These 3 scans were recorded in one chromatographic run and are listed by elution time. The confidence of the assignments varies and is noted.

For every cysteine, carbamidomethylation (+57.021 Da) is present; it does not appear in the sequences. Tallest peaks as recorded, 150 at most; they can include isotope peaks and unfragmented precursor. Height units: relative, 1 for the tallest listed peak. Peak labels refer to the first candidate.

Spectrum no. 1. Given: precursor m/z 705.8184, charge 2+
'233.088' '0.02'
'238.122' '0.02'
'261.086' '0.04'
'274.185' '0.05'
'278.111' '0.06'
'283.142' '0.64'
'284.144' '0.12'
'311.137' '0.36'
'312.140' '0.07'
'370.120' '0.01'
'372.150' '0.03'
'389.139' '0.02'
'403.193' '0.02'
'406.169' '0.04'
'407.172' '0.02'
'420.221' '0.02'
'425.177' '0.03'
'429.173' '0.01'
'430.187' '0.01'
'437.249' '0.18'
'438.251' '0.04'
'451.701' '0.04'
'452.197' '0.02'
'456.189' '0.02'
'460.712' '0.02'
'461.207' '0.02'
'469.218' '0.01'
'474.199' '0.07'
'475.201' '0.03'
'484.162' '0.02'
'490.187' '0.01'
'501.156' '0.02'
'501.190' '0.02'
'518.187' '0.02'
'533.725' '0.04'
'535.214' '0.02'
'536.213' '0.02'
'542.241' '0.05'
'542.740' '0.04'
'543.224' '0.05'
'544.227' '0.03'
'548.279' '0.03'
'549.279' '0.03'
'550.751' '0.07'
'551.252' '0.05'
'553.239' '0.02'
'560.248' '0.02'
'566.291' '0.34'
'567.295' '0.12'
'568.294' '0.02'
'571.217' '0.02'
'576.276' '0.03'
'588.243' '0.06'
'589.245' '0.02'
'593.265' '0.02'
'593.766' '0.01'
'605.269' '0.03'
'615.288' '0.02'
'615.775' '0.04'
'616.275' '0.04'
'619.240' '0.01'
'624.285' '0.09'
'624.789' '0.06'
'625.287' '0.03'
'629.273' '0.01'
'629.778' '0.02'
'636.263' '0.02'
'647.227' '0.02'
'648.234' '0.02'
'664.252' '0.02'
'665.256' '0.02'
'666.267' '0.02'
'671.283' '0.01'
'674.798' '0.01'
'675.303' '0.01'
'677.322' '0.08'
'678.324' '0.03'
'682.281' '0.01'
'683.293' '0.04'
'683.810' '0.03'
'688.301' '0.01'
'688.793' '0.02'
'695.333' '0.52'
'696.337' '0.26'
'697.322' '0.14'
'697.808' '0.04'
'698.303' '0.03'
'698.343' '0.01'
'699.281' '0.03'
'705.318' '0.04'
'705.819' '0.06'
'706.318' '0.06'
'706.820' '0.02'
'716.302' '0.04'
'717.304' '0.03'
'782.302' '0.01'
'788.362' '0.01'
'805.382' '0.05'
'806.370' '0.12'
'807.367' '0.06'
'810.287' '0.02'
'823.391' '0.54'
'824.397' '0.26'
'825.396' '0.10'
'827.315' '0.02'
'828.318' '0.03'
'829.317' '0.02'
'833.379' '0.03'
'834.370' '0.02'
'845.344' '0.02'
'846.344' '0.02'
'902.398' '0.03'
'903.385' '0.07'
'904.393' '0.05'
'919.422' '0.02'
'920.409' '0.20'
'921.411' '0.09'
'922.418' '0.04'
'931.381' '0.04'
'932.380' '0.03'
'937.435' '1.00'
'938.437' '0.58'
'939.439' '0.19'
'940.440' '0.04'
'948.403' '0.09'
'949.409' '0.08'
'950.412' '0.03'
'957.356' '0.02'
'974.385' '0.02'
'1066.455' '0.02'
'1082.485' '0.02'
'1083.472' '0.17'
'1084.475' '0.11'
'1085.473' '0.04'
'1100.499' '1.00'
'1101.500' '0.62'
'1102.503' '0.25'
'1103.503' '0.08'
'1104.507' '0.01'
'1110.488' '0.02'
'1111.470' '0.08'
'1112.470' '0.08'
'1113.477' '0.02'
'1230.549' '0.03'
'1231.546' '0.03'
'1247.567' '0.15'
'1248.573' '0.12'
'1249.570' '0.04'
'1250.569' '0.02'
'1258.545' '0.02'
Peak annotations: y3 at 420.22, y4 at 548.28, y7 at 937.44, y7^2 at 469.22, y8 at 1100.50, y8^2 at 550.75, y9 at 1247.57, y9^2 at 624.29, b2 at 311.14, b3 at 474.20, y3-NH3 at 403.19, y7-NH3 at 920.41, y7-NH3^2 at 460.71, y8-NH3 at 1083.47, y8-NH3^2 at 542.24, y9-NH3 at 1230.55, y9-NH3^2 at 615.78, b3-H2O at 456.19, b6-H2O at 845.34, b7-NH3 at 974.39, a2 at 283.14, parent^2 at 705.82, a2 13C at 284.14, b2 13C at 312.14, b3 13C at 475.20, y8-NH3^2 13C at 542.74, y8^2 13C at 551.25, y9-NH3^2 13C at 616.28, y9^2 13C at 624.79, y9^2 13C2 at 625.29, parent^2 13C at 706.32, parent^2 13C2 at 706.82, b6-H2O 13C at 846.34, y7-NH3 13C at 921.41, y7-NH3 13C2 at 922.42, y7 13C at 938.44, y7 13C2 at 939.44, y7 13C3 at 940.44, y8-NH3 13C at 1084.48, y8-NH3 13C2 at 1085.47, y8 13C at 1101.50, y8 13C2 at 1102.50, y8 13C3 at 1103.50, y9-NH3 13C at 1231.55, y9 13C at 1248.57, y9 13C2 at 1249.57, y9 13C3 at 1250.57
Suggested sequence: YFYIQ[Deamidated]M[Oxidation]QICK - 85%; YFYIQM[Oxidation]Q[Deamidated]ICK - 5%
The fragments leave the site open.
Error: -9.7 ppm
Explained intensity: 57%
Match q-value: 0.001
Taxon: Homo sapiens
Measured neutral mass: 1409.622 Da
Order taken from the database: I4-M6, I8-K10

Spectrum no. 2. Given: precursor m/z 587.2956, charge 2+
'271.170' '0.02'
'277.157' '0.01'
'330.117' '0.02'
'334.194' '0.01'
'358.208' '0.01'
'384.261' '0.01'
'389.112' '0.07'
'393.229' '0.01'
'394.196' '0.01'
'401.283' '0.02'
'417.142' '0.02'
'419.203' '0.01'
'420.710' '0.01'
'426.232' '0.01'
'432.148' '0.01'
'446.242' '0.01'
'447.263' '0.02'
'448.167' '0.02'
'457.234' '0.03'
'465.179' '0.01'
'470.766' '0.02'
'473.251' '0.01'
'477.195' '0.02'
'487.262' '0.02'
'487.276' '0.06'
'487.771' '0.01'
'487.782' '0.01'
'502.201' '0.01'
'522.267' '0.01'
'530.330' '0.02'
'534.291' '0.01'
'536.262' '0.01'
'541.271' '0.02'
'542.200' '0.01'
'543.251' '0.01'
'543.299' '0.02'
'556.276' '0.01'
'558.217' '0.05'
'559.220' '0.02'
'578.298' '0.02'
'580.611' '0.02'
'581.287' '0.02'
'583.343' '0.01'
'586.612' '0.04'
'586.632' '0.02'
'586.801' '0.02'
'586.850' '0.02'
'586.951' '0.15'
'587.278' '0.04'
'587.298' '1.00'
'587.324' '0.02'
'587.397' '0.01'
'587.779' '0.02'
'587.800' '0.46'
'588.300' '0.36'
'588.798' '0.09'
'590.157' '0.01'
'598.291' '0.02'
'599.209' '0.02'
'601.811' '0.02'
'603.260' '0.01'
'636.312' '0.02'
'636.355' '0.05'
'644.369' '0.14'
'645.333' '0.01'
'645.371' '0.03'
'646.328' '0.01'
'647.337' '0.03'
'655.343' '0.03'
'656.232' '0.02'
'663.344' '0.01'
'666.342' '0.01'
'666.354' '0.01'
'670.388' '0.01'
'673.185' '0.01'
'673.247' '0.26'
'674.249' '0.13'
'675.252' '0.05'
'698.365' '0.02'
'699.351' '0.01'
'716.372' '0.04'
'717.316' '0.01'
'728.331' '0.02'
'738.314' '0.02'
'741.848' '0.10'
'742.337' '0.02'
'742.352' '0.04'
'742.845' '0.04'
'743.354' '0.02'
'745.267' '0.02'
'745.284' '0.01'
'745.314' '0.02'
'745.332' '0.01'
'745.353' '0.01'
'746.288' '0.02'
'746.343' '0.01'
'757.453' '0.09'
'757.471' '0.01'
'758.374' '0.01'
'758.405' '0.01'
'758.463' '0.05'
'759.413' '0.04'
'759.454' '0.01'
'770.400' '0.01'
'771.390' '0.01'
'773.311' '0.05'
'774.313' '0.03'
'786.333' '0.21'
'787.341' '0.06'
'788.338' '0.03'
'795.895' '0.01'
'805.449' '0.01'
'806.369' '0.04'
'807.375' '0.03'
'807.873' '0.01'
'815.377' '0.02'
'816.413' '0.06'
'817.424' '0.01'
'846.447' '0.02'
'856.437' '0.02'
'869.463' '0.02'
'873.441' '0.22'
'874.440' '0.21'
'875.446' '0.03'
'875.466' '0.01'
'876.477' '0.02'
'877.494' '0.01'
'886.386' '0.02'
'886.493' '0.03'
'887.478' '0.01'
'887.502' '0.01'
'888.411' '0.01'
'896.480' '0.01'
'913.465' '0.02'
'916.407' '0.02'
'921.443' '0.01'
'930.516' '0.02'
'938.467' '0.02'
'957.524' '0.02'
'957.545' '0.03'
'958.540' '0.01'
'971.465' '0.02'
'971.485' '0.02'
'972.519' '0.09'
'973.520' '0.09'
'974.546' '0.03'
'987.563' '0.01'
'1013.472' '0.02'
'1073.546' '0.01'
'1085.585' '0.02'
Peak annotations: y3 at 401.28, y4 at 530.33, y5 at 644.37, y6 at 757.45, y7 at 886.49, y8 at 957.55, b4 at 417.14, b7 at 773.31, b8 at 886.39, y3-NH3 at 384.26, y7-NH3 at 869.46, a7 at 745.31, parent-H2O^2 at 578.30, parent^2 at 587.30, y5 13C at 645.37, b7 13C at 774.31, y7 13C at 887.50, y8 13C at 958.54
Suggested sequence: M[Oxidation]S[Dehydrated]AEINEIIR - 90%
Error: -7.9 ppm
Explained intensity: 25%
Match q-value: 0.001
Taxon: Homo sapiens
Measured neutral mass: 1172.577 Da
Order taken from the database: M1-S2, I9-R10

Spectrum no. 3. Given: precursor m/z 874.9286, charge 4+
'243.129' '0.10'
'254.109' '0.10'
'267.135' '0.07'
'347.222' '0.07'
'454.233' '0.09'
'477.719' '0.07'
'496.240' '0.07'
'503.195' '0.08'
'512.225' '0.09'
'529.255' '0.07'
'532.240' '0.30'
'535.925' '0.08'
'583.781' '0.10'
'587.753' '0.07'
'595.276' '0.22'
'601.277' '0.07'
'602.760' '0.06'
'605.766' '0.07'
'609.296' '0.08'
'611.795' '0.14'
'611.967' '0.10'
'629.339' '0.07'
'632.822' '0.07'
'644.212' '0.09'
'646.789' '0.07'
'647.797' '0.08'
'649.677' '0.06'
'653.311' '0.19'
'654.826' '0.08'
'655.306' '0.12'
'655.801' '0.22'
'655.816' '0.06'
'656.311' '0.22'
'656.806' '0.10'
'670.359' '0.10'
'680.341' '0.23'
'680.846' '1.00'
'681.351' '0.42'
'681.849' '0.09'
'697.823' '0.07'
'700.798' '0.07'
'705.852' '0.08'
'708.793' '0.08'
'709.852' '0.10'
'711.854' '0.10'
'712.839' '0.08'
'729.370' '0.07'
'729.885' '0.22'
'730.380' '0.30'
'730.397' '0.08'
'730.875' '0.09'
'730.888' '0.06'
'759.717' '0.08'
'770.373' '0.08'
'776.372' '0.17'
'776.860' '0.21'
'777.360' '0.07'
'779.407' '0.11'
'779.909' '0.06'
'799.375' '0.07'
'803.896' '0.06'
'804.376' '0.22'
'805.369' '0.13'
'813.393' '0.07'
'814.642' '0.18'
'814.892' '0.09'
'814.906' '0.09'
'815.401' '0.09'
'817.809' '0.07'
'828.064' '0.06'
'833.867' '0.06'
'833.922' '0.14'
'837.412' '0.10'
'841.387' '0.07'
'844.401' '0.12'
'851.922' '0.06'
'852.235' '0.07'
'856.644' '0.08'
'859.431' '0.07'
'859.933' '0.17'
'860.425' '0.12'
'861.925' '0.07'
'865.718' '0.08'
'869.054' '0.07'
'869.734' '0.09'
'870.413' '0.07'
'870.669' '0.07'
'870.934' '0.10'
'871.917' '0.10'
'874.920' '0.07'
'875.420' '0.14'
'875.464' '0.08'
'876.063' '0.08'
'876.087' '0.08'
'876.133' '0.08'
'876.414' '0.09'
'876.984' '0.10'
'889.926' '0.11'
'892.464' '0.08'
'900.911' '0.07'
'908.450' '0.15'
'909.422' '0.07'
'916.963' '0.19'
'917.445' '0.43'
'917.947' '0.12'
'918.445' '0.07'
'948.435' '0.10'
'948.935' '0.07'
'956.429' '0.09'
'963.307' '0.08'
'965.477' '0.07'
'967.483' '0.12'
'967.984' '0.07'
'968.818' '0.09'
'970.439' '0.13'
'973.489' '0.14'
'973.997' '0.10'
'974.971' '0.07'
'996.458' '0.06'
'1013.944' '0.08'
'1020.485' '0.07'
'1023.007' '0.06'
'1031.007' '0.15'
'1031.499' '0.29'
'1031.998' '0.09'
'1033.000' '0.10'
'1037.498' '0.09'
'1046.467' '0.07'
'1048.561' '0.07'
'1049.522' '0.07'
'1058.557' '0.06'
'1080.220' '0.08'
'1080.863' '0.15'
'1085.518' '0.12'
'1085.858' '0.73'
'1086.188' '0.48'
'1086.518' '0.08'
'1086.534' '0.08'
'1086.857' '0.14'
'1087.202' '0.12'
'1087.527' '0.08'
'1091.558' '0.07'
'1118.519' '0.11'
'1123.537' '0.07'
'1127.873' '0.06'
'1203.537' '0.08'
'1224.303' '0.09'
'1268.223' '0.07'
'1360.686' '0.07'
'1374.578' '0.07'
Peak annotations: y5 at 670.36, y12 at 1360.69, y12^2 at 680.85, y12^3 at 454.23, y13^2 at 730.38, y15^2 at 859.93, y16^2 at 916.96, y17^2 at 973.49, y18^2 at 1031.01, y30^3 at 1085.52, b2 at 243.13, b6 at 601.28, b8 at 837.41, b9 at 908.45, b10 at 1037.50, b12^2 at 611.80, b15^2 at 776.37, b17^2 at 889.93, b5-H2O at 496.24, b13-H2O^2 at 653.31, b14-H2O^2 at 709.85, parent-H2O^4 at 870.41, parent-NH3^4 at 870.67, int(DLNC) at 503.20, y12^2 13C at 681.35, y12^2 13C2 at 681.85, y13^2 13C at 730.89, y17^2 13C at 974.00
Suggested sequence: IEPSSSHVAEGQTLDLNCVVPGQAHAQ[Deamidated]VTWHK - 20%; IEPSSSHVAEGQTLDLNCVVPGQ[Deamidated]AHAQVTWHK - 20%; IEPSSSHVAEGQTLDLN[Deamidated]CVVPGQAHAQVTWHK - 15%
The fragments leave the site open.
Measured neutral mass: 3495.685 Da

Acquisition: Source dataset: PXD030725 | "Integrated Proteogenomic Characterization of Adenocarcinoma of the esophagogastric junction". Species of origin: Homo sapiens. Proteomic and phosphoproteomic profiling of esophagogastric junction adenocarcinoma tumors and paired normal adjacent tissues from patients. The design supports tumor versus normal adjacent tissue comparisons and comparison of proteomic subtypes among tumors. Sample conditions: material: esophagogastric junction tissue. The digest was prepared with trypsin. Measured on autoflex.